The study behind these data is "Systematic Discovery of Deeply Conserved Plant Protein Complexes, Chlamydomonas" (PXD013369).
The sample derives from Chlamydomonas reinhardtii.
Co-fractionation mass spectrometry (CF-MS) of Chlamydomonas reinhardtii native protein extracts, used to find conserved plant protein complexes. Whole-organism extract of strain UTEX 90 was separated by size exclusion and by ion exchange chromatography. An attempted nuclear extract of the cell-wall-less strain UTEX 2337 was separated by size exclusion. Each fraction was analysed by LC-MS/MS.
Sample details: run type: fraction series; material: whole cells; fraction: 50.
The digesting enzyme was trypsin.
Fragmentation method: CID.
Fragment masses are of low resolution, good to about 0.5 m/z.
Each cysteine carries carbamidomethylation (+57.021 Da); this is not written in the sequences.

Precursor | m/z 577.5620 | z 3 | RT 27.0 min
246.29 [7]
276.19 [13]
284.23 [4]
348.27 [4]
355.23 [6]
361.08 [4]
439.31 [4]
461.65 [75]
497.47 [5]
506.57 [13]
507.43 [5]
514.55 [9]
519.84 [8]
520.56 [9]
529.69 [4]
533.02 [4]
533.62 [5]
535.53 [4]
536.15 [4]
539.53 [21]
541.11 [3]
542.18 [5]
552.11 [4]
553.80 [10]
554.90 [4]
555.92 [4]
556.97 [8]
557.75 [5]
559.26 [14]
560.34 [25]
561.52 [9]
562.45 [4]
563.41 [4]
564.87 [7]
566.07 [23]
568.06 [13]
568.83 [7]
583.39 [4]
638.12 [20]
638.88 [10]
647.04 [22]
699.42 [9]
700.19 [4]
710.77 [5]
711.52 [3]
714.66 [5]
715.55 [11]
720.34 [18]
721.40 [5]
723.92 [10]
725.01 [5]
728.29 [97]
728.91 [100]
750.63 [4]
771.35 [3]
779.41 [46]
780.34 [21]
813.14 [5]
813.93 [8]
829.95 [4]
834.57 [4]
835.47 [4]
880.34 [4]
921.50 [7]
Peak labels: y4 at 461.65 | y5 +V at 560.34 | y6 +C at 720.34 | y7 +C at 880.34 | y8^2 +F at 514.55 | y10^2 +QH at 647.04 | y11^2 +Y at 728.29 | y12^3 +C at 539.53 | b2 +DC at 276.19 | b3 +Y at 439.31 | b7^2 at 506.57 | y5+i at 561.52 | y6+i at 721.40
Proposed peptide: DCYQHFCCVENAK
Match probability: 99%
Modified residues: only the fixed ones
Elemental formula: C71H103N21O24S3
Monoisotopic mass: 1729.6647 Da
Error: -0.3 ppm
Backbone bonds with an ion: 8 of 12
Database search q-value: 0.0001
Observed mass: 1729.664 Da